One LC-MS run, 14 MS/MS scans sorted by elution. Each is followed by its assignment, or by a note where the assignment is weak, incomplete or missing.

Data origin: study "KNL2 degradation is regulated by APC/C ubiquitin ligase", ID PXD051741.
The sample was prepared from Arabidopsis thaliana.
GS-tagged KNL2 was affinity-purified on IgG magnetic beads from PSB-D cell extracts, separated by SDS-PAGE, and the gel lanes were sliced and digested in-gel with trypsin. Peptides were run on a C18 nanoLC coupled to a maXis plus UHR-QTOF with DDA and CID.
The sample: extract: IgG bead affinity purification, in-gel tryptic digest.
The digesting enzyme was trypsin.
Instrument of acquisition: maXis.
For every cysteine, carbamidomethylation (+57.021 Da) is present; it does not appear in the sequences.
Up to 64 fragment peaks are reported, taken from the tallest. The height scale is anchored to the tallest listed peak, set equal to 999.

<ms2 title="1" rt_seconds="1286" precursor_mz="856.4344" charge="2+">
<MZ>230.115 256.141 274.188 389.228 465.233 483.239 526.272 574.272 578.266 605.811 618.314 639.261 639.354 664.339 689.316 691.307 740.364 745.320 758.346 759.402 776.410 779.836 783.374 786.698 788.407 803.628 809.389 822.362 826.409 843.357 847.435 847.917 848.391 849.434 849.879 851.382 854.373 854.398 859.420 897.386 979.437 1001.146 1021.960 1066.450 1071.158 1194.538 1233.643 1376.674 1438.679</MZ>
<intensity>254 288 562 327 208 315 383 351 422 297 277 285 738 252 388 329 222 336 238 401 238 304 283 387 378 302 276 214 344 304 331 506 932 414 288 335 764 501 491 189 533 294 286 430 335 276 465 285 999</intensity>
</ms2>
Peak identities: 274.19 y2+ +VR, 526.27 y4+ +HD, 639.35 y5+ +L, 776.41 y6+ +H, 1233.64 y10+, 759.40 y13++ +GNI, 1438.68 b13+, 847.44 prec-H2O++, 847.92 prec-NH3++
Possible identities:
1. HGGNINTEIHLHDVR - probable, 90%

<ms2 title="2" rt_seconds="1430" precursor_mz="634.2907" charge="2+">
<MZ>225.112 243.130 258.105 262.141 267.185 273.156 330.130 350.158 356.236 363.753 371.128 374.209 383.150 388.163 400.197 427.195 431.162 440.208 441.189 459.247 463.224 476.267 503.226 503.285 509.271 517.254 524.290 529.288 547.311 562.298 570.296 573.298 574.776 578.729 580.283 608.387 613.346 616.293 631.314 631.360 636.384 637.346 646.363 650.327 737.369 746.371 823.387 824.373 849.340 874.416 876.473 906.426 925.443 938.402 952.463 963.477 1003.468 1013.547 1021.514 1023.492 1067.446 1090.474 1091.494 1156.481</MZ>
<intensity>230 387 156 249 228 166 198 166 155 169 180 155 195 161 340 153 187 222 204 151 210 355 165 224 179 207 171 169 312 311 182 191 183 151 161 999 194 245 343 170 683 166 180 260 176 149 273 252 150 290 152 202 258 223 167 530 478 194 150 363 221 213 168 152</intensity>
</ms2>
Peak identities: 262.14 y2+ +DK, 476.27 y4+ +TI, 547.31 y5+ +A, 823.39 y7+ +EM[Oxidation], 938.40 y8+ +D, 1067.45 y9+ +E, 459.25 y4-NH3+, 529.29 y5-H2O+, 874.42 y8-CH4SO+
Possible identities:
1. LSEDEM[Oxidation]ATIDK - probable, 90%

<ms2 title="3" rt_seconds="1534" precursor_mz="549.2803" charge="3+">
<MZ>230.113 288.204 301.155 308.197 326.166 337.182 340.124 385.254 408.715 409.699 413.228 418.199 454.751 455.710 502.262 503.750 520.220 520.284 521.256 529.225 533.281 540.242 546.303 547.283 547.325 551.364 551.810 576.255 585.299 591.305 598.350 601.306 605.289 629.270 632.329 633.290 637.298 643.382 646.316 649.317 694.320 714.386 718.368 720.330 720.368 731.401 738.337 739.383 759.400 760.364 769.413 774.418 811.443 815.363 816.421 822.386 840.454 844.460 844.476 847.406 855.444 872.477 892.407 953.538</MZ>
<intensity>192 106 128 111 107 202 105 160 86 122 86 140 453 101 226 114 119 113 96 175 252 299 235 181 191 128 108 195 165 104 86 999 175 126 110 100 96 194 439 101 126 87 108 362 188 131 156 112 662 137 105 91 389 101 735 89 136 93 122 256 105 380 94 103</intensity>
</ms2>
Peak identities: 601.31 y6+, 301.16 y6++, 714.39 y7+ +L, 811.44 y8+ +P, 454.75 y9++ +P, 540.24 b5+, 637.30 b6+ +P, 738.34 b7+ +T, 418.20 b8++ +P, 646.32 y13-NH3++, 720.33 b7-H2O+, 591.31 b12-H2O++, 308.20 int. PPL, 340.12 int. HSD
Possible identities:
1. SIHSDPTPPLPGNASR - probable, 90%

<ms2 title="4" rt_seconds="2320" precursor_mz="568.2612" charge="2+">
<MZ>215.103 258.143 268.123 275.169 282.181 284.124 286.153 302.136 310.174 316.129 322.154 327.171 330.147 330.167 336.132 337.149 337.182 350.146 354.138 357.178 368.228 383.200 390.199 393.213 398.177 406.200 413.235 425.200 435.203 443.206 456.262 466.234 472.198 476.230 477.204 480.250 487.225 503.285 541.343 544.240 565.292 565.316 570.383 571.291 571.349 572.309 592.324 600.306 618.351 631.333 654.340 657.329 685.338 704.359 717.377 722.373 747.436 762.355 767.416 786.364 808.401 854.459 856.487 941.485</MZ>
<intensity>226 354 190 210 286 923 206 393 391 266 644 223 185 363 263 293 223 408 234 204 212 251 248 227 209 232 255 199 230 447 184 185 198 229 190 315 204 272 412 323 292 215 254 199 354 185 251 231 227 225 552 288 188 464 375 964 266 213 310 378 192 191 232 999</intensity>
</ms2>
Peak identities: 310.17 y2+ +YK, 544.24 y4+ +SM[Oxidation], 657.33 y5+ +I, 786.36 y6+ +E, 350.15 b2+ +YW, 393.21 y3-CH4SO+, 322.15 a2+
Possible identities:
1. YWEISM[Oxidation]YK - probable, 90%

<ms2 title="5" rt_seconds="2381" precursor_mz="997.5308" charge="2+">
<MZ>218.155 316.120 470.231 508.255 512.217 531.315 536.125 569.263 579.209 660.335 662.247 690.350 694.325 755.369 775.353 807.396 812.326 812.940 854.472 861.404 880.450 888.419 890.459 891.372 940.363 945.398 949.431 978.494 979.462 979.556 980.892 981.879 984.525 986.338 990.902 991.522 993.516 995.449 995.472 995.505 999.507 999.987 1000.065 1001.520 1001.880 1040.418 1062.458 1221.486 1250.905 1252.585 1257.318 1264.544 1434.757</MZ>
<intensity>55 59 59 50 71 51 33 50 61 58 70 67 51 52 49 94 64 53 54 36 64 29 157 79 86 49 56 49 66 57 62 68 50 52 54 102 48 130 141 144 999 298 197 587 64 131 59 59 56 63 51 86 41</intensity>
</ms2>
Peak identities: 690.35 y7+, 890.46 y9+ +TV, 508.26 b5+, 694.33 b7+ +GE, 807.40 b8+ +L, 991.52 b10+ +AL, 880.45 b18-NH3++
Possible identities:
1. AVAEHGELALITVEGSQAAK - probable, 90%

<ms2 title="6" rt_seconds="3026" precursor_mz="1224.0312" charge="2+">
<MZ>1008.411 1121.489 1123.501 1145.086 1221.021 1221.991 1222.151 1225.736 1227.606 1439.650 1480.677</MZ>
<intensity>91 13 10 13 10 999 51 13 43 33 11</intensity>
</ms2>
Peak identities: 1008.41 y8+, 1121.49 y9+ +I, 1480.68 y12+ +PYV, 1439.65 b12+
Possible identities:
1. YLQMSDDNPYVIPDM[Oxidation]EPTM[Oxidation]R - possible, 60%

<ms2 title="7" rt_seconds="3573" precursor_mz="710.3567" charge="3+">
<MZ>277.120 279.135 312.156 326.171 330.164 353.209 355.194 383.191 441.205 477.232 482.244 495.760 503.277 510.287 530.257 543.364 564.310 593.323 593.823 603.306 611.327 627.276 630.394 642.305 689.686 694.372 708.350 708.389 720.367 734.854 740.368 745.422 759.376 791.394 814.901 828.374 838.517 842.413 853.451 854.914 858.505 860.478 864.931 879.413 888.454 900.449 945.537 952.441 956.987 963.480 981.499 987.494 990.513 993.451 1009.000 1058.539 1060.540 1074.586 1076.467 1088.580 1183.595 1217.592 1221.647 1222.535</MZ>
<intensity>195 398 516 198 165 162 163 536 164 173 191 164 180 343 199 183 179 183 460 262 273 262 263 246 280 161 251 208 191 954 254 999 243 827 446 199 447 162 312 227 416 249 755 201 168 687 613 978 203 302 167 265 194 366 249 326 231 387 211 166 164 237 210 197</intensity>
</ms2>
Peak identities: 603.31 y5+, 740.37 y6+ +H, 853.45 y7+ +L, 990.51 y8+ +H, 495.76 y8++, 734.85 y12++, 791.39 y13++ +I, 864.93 y14++ +F, 900.45 y15++ +A, 956.99 y16++ +L, 330.16 b3+ +ESL, 312.16 b3-H2O+, 383.19 b4-H2O+, 530.26 b5-H2O+
Possible identities:
1. ESLAFIFEMAHLHEDALR - confident, 99%

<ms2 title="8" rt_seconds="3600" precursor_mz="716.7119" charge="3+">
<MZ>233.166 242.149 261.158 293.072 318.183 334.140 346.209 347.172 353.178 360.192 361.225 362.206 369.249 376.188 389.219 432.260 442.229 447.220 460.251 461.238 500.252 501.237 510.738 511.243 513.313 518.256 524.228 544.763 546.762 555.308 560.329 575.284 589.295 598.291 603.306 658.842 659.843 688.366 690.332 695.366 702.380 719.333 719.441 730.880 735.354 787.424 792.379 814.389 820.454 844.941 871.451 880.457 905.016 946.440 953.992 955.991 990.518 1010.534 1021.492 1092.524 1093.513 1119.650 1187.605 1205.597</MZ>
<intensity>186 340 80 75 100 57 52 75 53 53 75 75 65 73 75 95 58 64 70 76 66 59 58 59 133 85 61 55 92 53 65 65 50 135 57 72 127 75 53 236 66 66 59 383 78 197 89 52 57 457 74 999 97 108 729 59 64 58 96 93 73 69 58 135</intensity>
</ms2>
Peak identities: 346.21 y3+ +QAK, 461.24 y4+ +D, 598.29 y5+ +H, 735.35 y6+ +H, 792.38 y7+ +G, 1021.49 y9+ +TQ, 511.24 y9++, 1092.52 y10+ +A, 546.76 y10++, 1205.60 y11+ +L, 603.31 y11++, 659.84 y12++ +L, 695.37 y13++ +A, 730.88 y14++ +A, 787.42 y15++ +L, 844.94 y16++ +D, 880.46 y17++ +A, 953.99 y18++ +F, 1010.53 y19++ +L, 242.15 b3+ +GAL, 389.22 b4+ +F, 460.25 b5+ +A, 575.28 b6+ +D, 688.37 b7+ +L, 1187.61 y11-H2O+, 871.45 y17-H2O++, 361.23 a4+, 432.26 a5+, 233.17 int. LF-CO, 261.16 int. LF, 334.14 int. FAD, 369.25 int. LAAL
Possible identities:
1. GALFADLAALLATQGHHDQAK - confident, 99%

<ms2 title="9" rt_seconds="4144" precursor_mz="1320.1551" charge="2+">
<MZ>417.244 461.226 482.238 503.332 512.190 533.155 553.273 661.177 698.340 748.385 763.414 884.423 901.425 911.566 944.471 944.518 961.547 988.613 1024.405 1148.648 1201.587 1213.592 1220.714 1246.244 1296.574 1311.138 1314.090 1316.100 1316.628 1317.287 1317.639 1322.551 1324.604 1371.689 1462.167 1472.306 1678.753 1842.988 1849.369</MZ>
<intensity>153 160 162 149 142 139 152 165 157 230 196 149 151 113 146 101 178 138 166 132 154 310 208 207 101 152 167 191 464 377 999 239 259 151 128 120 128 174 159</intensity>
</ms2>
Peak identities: 748.39 y6+, 1678.75 y14+, 1213.59 y22++, 482.24 b5+, 553.27 b6+ +A, 763.41 b8+ +PL, 961.55 b10+ +VV, 944.52 b10-NH3+, 1311.14 prec-H2O++
Possible identities:
1. VNPGNAPLVVGQLLDDECPEDFIK - probable, 90%

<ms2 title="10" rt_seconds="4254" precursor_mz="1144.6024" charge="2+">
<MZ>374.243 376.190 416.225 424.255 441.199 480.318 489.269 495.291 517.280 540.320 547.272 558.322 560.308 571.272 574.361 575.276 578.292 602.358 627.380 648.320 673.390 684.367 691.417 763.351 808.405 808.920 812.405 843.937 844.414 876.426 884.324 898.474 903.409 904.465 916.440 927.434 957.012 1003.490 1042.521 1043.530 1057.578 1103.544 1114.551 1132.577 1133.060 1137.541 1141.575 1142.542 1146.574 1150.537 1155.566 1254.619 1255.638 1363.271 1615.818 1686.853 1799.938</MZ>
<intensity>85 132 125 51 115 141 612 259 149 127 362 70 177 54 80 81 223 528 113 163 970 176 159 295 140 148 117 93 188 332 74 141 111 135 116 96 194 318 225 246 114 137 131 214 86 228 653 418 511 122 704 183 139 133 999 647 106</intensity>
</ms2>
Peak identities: 547.27 y5+, 648.32 y6+ +T, 763.35 y7+ +D, 876.43 y8+ +L, 1615.82 y16+, 808.41 y16++, 1686.85 y17+ +A, 843.94 y17++, 1799.94 y18+ +I, 957.01 y19++ +L, 376.19 b3+ +DFL, 489.27 b4+ +L, 602.36 b5+ +I, 673.39 b6+ +A, 574.36 a5+, 374.24 int. FLL
Possible identities:
1. DFLLIAPQSASGVLLDTPESSK - probable, 90%

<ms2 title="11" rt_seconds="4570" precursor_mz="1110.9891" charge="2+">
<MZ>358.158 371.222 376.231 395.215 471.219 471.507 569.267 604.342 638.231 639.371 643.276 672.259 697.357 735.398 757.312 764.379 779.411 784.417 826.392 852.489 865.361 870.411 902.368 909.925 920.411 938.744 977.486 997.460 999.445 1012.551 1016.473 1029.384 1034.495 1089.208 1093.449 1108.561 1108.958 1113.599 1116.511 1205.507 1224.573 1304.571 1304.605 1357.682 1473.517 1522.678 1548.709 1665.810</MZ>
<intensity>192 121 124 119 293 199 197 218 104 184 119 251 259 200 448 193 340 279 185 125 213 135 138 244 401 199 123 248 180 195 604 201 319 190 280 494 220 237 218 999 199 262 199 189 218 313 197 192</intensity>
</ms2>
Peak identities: 643.28 y5+, 757.31 y7+ +GG, 1205.51 y11+, 1304.57 y12+ +V, 1548.71 y14+ +ML, 1016.47 b10+, 902.37 y8-H2O+, 999.45 b10-NH3+
Possible identities:
1. GDNSAIDMLVGDIYGGMDYSK - probable, 90%

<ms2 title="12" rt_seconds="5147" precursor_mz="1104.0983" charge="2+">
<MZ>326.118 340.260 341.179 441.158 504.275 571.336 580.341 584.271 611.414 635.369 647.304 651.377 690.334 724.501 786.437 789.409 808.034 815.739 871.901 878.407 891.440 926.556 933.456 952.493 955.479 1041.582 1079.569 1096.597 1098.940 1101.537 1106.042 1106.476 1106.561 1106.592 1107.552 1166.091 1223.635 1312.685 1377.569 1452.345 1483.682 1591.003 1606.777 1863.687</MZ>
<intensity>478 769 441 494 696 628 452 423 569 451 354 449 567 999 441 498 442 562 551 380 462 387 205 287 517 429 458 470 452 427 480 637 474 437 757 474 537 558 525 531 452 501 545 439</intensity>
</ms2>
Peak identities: 504.28 y4+, 690.33 y6+ +AD, 789.41 y7+ +V, 1483.68 y13+, 340.26 b3+ +LIL, 611.41 b6+ +LAS, 724.50 b7+ +L, 926.56 b9+ +SD
Possible identities:
1. LILLASLSDSLEYVADSIER - probable, 90%

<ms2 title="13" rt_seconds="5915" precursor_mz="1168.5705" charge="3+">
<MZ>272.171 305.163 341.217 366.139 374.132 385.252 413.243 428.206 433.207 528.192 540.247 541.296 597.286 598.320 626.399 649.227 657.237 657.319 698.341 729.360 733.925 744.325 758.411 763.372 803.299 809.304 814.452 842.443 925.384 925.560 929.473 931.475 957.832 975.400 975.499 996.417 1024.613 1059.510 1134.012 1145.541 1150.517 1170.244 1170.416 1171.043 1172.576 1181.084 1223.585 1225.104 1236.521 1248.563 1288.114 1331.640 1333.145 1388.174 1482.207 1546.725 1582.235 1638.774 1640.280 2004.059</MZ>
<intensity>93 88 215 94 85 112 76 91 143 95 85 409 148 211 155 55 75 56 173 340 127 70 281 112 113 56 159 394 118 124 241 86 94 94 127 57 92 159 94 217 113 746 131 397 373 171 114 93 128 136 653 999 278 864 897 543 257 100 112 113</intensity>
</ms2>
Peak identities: 597.29 y5+, 698.34 y6+ +T, 1223.59 y21++, 1288.11 y22++ +E, 1331.64 y23++ +S, 1388.17 y24++ +L, 1482.21 y26++ +GM, 1546.73 y27++ +E, 1582.24 y28++ +A, 1638.77 y29++ +L, 341.22 b3+ +VQL, 541.30 b5+ +AE, 598.32 b6+ +G, 729.36 b7+ +M, 842.44 b8+ +L, 929.47 b9+ +S, 1145.54 b11+ +ES, 814.45 a8+
Possible identities:
1. VQLAEGMLSESYTFFSEAFSILQQVTGPMHR - probable, 90%

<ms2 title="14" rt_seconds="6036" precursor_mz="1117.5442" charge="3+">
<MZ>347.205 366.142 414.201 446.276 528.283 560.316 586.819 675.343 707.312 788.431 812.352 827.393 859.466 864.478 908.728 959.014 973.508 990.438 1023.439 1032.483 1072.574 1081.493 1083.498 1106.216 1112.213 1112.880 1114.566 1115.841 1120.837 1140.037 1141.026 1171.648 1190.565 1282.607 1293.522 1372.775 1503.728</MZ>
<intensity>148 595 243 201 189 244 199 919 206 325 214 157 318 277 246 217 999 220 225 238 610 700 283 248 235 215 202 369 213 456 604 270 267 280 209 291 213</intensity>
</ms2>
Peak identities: 347.21 y3+ +TAR, 446.28 y4+ +V, 560.32 y5+ +N, 675.34 y6+ +D, 788.43 y7+ +L, 859.47 y8+ +A, 973.51 y9+ +N, 1072.57 y10+ +V, 1171.65 y11+ +V, 864.48 y16++, 528.28 y10-NH3++, 414.20 int. NALD
Possible identities:
1. VGPETENVFDDSFWENLTVVVNALDNVTAR - probable, 90%